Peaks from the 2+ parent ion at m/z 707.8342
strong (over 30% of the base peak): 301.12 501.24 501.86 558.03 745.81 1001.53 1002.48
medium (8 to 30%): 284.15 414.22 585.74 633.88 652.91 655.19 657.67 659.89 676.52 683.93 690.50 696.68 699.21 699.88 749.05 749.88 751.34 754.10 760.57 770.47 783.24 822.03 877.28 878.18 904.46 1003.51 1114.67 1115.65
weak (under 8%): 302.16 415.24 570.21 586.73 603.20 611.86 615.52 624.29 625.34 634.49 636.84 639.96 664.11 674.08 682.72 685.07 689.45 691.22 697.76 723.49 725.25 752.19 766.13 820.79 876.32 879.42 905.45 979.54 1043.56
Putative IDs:
  WNLPPSC(cam)AWQR - 90%
Mods: carbamidomethylation on C7; Formula: C64H91N19O16S; Calculated monoisotopic mass: 1413.6612 Da; Backbone bonds with an ion: 3 of 10; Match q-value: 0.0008; Protein match: Zygote-specific Zys3 like protein (EZY9, A2PZC0); Species: Chlamydomonas reinhardtii; Neutral mass: 1413.654 Da; Order taken from the database: W1-N2, P5-R11
Fragment annotation: 1001.53: y8; 1002.48: y8 isotope; 501.24: y8^2; 558.03: y9^2; 301.12: b2; 414.22: b3; 284.15: b2-NH3; 699.21: precursor-H2O^2; 1114.67: y9; 904.46: y7; 1115.65: y9 isotope; 905.45: y7 isotope; 415.24: b3 isotope

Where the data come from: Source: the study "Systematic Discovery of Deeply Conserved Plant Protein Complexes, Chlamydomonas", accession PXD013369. Derived from Chlamydomonas reinhardtii. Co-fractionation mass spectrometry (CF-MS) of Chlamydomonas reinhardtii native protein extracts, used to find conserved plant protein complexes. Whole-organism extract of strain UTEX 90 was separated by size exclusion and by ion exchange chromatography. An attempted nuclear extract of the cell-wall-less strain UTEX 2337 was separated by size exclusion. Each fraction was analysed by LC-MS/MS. Sample conditions: run type: fraction series; strain: UTEX 2337 (cell wall-less); material: whole cells; extract: nuclear extract (CelLytic PN kit); method: size exclusion fractionation (BioSep-SEC-s4000), Orbitrap Fusion; fraction: 34. Protein digestion was performed with trypsin. Fragments were measured at unit resolution, so match them within 0.5 m/z.